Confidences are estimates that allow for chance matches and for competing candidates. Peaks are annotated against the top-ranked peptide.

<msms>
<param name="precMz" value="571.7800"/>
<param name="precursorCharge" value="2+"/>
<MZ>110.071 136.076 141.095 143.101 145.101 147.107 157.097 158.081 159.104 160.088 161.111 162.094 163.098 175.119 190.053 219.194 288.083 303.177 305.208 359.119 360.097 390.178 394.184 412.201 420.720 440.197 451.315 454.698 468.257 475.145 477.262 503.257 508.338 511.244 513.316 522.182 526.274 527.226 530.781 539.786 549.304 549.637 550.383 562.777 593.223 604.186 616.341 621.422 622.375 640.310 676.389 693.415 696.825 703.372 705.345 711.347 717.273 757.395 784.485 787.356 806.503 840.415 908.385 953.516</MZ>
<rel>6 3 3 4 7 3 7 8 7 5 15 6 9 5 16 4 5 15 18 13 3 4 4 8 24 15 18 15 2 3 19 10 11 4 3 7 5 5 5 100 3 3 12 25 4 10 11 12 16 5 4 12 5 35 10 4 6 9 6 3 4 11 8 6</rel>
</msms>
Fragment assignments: {"110.07": "immonium H", "175.12": "y1", "190.05": "b1", "303.18": "y2", "412.20": "a3", "420.72": "y7++", "440.20": "b3", "468.26": "y8-H2O++", "477.26": "y8++", "503.26": "y4", "527.23": "b4", "539.79": "precursor-CH4SO++", "562.78": "precursor-H2O++", "616.34": "y5", "640.31": "b5", "703.37": "y6", "711.35": "b6", "953.52": "y8"}
Best candidate: [Acetyl]-M[Oxidation]LHSIAEQR [near certain]
Calculated mass: 1141.5550 Da; Cleavages seen: 8 of 8; Species: Phaeodactylum tricornutum

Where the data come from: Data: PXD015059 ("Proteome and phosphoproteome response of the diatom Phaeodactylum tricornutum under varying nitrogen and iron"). Source organism: Phaeodactylum tricornutum. Proteins were cut into peptides with trypsin. The experiment used LTQ Orbitrap Velos as its mass spectrometer.